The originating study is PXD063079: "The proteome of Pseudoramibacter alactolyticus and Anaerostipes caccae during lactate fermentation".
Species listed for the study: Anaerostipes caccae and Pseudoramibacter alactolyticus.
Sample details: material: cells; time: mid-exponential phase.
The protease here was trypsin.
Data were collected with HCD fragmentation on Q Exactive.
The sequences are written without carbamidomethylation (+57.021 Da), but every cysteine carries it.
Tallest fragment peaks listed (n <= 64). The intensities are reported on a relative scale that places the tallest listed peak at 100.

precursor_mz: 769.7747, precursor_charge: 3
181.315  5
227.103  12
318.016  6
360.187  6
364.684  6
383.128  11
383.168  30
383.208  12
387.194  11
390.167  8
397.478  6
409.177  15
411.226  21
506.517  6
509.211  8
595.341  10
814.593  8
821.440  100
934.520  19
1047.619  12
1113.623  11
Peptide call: GIGMITLLSGLGFIIPEYLTAK
Reliability: 60%
Ions assigned: int(PE) (227.103) | int(PEY) (390.167) | y7²⁺ (411.226) | y5 (595.341) | y7 (821.440) | y8 (934.520) | y9 (1047.619) | b12 (1113.623)